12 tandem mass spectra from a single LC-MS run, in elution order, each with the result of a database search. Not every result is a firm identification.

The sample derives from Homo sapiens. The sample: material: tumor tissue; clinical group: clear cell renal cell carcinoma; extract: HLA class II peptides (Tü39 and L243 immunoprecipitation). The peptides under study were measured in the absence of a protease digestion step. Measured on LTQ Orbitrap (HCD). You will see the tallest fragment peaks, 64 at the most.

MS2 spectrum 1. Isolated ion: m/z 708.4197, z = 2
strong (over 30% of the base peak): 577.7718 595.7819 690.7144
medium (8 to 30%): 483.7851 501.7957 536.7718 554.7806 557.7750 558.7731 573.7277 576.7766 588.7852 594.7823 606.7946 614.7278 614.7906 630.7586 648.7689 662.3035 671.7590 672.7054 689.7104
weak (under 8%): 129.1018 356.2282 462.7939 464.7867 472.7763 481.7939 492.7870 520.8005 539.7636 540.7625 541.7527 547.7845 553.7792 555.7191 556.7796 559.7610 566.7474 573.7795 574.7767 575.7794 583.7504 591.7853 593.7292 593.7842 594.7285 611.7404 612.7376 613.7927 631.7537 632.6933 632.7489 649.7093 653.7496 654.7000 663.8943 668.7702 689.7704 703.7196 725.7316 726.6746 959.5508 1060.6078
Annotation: 959.55 (y9) | 1060.61 (y10 +T) | 356.23 (b4) | 663.89 (b13^2)
Assignment: AGKVTKSAQKAQKA 60%; or anything else 40%

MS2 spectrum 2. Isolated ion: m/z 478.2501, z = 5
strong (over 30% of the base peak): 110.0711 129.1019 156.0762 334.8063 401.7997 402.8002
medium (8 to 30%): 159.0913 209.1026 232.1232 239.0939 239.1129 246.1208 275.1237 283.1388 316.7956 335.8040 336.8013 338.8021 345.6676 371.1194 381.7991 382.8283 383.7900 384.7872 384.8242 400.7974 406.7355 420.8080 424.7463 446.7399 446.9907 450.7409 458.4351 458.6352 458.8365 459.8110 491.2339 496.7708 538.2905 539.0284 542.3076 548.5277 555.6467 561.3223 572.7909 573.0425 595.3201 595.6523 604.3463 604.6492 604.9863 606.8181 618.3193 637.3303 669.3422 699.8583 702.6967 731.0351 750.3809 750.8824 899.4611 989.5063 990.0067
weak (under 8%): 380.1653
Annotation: 156.08 (y1 +H) | 380.17 (y3 +SH) | 239.11 (y4^2 +P) | 538.29 (y10^2) | 606.82 (y11^2 +H) | 699.86 (y12^2 +W) | 750.38 (y13^2 +T) | 669.34 (y18^3) | 731.04 (y20^3 +GQ) | 458.44 (y21^5 +P) | 989.51 (b10) | 899.46 (b17^2) | 275.12 (y2-H2O) | 283.14 (PGQ internal) | 491.23 (PGQAH internal) | 110.07 (imm H) | 159.09 (imm W) | 458.64 (y21^5 iso1) | 458.84 (y21^5 iso2) | 750.88 (y13^2 iso1)
Assignment: VPGQAHAQVTWHKRGGSLPSHH 90%

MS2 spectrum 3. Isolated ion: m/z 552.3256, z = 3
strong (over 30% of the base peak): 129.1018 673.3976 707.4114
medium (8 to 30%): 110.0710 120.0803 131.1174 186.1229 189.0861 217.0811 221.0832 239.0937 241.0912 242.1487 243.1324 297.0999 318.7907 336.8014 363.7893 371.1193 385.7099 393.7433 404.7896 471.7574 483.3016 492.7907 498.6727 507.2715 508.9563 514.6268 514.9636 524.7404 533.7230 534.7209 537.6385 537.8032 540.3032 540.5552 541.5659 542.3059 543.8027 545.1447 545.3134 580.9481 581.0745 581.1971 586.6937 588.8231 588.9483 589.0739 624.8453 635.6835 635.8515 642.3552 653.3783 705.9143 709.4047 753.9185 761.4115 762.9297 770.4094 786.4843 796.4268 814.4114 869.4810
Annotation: 673.40 (y7) | 786.48 (y8 +I) | 393.74 (y8^2) | 707.41 (y15^2) | 514.63 (y16^3 +Q) | 242.15 (b2 +LQ) | 642.36 (b6) | 770.41 (b8 +GA) | 385.71 (b8^2) | 869.48 (b9 +V) | 762.93 (y16-NH3^2) | 753.92 (b16-NH3^2) | 514.96 (y16^3 iso1)
Assignment: LQSKNAGAVIGKGGKNI 90%

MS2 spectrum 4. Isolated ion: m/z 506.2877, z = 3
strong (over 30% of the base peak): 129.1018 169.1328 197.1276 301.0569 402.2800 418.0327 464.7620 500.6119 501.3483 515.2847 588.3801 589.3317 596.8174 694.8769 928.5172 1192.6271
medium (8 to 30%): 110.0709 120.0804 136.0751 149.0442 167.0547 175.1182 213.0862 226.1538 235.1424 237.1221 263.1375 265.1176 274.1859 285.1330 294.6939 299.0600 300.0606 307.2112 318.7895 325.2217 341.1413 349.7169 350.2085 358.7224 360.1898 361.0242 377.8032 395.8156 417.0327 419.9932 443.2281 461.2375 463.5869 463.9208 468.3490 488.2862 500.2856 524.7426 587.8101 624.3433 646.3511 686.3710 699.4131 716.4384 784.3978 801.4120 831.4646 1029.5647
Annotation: 175.12 (y1 +R) | 274.19 (y2 +V) | 402.28 (y3 +K) | 501.35 (y4 +V) | 588.38 (y5 +S) | 294.69 (y5^2) | 716.44 (y6 +Q) | 358.72 (y6^2) | 831.46 (y7 +D) | 928.52 (y8 +P) | 464.76 (y8^2) | 1029.56 (y9 +T) | 515.28 (y9^2) | 1192.63 (y10 +Y) | 596.82 (y10^2) | 646.35 (y11^2 +V) | 694.88 (y12^2 +P) | 463.59 (y12^3) | 226.15 (b2 +KP) | 325.22 (b3 +V) | 488.29 (b4 +Y) | 589.33 (b5 +T) | 801.41 (b7 +PD) | 699.41 (y6-NH3) | 349.72 (y6-H2O^2) | 350.21 (y6-NH3^2) | 587.81 (y10-H2O^2) | 307.21 (b3-H2O) | 500.29 (parent-H2O^3) | 500.61 (parent-NH3^3) | 169.13 (PV-CO internal) | 197.13 (PV internal) | 213.09 (PD internal) | 235.14 (VY-CO internal) | 237.12 (YT-CO internal) | 263.14 (VY internal) | 265.12 (YT internal) | 341.14 (PDQ internal) | 360.19 (PVY internal) | 461.24 (PVYT internal) | 136.08 (imm Y) | 463.92 (y12^3 iso1)
Assignment: KPVYTPDQSVKVR 99%

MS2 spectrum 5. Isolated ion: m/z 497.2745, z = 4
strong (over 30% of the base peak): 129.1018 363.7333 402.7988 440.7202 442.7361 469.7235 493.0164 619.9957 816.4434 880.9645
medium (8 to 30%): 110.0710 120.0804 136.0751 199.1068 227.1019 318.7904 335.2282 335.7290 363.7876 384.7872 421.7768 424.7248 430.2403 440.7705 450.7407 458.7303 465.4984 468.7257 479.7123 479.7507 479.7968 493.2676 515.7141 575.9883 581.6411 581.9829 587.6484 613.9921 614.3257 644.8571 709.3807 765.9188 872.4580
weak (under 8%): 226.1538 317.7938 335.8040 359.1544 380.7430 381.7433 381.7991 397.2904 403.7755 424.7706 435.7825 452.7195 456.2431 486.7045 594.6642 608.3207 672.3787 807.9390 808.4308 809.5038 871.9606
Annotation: 359.15 (y3 +PQD) | 644.86 (y10^2) | 430.24 (y10^3) | 709.38 (y11^2 +E) | 765.92 (y12^2 +I) | 816.44 (y13^2 +T) | 880.96 (y14^2 +E) | 587.65 (y14^3) | 620.00 (y15^3 +P) | 226.15 (b2 +KP) | 456.24 (b4 +ET) | 450.74 (y7-H2O^2) | 871.96 (y14-H2O^2) | 872.46 (y14-NH3^2) | 493.02 (parent-NH3^4) | 120.08 (imm F) | 493.27 (parent-NH3^4 iso1)
Assignment: KPETIELRTFQRKPQD 99%

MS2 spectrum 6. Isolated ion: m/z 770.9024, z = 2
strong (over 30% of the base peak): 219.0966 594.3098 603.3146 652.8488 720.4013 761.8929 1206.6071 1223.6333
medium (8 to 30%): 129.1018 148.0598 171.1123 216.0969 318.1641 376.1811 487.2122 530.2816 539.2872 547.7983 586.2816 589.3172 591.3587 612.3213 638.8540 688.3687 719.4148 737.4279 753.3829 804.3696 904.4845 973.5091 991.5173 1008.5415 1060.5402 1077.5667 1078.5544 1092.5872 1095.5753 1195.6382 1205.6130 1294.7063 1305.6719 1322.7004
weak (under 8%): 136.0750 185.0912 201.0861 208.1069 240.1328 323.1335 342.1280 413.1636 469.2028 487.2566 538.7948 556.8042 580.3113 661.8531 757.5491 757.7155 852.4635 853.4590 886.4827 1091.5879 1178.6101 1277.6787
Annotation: 148.06 (y1 +E) | 219.10 (y2 +A) | 318.16 (y3 +V) | 804.37 (y8) | 737.43 (b6) | 1008.54 (b9 +PSS) | 1095.58 (b10 +S) | 1223.63 (b11 +Q) | 612.32 (b11^2) | 1322.70 (b12 +V) | 661.85 (b12^2) | 201.09 (y2-H2O) | 208.11 (b2-H2O) | 591.36 (b5-NH3) | 719.41 (b6-H2O) | 720.40 (b6-NH3) | 904.48 (b8-NH3) | 991.52 (b9-NH3) | 1077.57 (b10-H2O) | 1078.55 (b10-NH3) | 539.29 (b10-H2O^2) | 1205.61 (b11-H2O) | 1206.61 (b11-NH3) | 603.31 (b11-H2O^2) | 1305.67 (b12-NH3) | 652.85 (b12-H2O^2) | 688.37 (b13-H2O^2) | 1195.64 (a11) | 1294.71 (a12) | 761.89 (parent-H2O^2) | 171.11 (VA internal) | 185.09 (PS internal) | 216.10 (SQ internal) | 487.21 (PSSSQ internal) | 586.28 (PSSSQV internal)
Assignment: QPIRIEPSSSQVAE 90%

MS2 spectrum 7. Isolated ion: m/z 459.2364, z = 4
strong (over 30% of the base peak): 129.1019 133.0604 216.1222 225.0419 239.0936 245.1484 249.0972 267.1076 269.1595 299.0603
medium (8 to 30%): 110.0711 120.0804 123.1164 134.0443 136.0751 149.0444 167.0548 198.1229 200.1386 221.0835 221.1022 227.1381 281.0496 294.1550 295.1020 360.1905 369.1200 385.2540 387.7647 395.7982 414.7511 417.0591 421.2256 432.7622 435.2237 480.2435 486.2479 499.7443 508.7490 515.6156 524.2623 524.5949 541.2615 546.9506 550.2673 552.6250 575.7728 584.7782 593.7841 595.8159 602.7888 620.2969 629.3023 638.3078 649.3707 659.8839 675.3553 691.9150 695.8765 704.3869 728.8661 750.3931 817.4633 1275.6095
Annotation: 133.06 (y1 +N) | 360.19 (y3 +NI) | 267.11 (b2 +EH) | 508.75 (b8^2) | 602.79 (b10^2 +TS) | 1275.61 (b11 +A) | 638.31 (b11^2) | 249.10 (b2-H2O) | 435.22 (b7-H2O^2) | 499.74 (b8-H2O^2) | 550.27 (b9-H2O^2) | 593.78 (b10-H2O^2) | 629.30 (b11-H2O^2) | 728.87 (b13-H2O^2) | 110.07 (imm H) | 120.08 (imm F)
Assignment: EHGIRFFETSAKANIN 90%

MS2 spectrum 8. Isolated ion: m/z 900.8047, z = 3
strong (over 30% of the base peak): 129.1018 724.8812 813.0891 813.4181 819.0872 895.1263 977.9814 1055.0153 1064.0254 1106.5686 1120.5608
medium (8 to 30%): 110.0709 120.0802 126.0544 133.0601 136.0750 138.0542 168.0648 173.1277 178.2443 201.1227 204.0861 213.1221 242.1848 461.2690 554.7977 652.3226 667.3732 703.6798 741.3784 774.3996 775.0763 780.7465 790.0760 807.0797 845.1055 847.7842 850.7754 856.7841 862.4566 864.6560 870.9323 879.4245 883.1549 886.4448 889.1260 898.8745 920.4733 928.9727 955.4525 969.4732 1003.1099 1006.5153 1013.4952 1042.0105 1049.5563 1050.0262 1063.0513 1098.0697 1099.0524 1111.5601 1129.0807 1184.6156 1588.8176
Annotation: 133.06 (y1 +N) | 461.27 (y4 +KSL) | 862.46 (y23^3) | 554.80 (b10^2) | 667.37 (b12^2 +PK) | 724.88 (b13^2 +D) | 870.93 (b15^2 +YE) | 920.47 (b16^2 +V) | 977.98 (b17^2 +D) | 1013.50 (b18^2 +A) | 1064.03 (b19^2 +T) | 1120.56 (b20^2 +L) | 1184.62 (b21^2 +K) | 969.47 (b17-NH3^2) | 1055.02 (b19-H2O^2) | 1111.56 (b20-H2O^2) | 895.13 (parent-NH3^3) | 136.08 (imm Y)
Assignment: DQPRSAPSLRPKDYEVDATLKSLN 90%

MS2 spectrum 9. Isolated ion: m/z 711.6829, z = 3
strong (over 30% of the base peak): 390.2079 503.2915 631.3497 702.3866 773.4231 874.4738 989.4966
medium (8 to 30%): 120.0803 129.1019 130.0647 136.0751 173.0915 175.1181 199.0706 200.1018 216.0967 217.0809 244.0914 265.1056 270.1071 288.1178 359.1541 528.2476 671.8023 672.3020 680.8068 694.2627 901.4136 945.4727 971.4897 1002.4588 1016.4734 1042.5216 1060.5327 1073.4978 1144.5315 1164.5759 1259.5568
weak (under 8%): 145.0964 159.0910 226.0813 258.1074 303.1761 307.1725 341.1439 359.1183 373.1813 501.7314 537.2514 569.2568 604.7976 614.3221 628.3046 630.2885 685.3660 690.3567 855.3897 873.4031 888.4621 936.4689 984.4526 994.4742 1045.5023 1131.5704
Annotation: no assignments
Assignment: unidentified

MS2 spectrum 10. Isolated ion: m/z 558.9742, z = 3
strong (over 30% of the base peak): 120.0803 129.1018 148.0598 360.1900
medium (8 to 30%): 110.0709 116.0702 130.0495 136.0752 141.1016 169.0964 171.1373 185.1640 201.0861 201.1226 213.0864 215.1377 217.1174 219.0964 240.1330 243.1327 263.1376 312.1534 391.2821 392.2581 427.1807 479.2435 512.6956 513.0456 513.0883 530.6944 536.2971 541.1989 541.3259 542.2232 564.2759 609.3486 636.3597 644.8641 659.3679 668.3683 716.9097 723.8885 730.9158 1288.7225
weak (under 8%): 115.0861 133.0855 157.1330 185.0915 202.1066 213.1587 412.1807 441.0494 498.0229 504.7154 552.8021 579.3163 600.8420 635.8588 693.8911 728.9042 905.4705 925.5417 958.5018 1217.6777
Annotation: 148.06 (y1 +E) | 219.10 (y2 +A) | 1217.68 (b10) | 609.35 (b10^2) | 1288.72 (b11 +A) | 644.86 (b11^2) | 728.90 (b13^2 +PA) | 130.05 (y1-H2O) | 201.09 (y2-H2O) | 213.09 (b2-H2O) | 635.86 (b11-H2O^2) | 240.13 (AAP internal) | 136.08 (imm Y) | 636.36 (b11-H2O^2 iso1)
Assignment: ETKERLYLLAAPAAE 90%

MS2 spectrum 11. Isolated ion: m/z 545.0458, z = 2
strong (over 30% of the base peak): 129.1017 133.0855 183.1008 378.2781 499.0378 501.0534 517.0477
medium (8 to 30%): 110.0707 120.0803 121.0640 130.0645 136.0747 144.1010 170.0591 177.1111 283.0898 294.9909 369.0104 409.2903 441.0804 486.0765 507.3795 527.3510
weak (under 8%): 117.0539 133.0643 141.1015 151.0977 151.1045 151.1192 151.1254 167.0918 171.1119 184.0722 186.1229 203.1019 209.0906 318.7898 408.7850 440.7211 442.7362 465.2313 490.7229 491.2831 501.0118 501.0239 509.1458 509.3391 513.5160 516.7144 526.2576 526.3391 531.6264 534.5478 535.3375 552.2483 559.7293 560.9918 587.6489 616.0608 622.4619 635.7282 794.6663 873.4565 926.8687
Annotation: no assignments
Assignment: none found

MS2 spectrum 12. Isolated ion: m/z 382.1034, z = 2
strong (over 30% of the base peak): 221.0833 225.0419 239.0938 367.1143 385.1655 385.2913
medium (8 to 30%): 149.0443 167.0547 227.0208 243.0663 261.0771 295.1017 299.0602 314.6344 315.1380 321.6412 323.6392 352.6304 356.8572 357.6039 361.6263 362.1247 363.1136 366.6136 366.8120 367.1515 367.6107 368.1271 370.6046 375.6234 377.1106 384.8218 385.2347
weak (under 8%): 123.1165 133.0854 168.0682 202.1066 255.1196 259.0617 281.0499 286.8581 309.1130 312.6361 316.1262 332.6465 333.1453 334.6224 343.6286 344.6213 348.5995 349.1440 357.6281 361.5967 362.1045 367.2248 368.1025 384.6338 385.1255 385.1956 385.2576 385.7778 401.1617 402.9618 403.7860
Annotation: no assignments
Assignment: no reliable match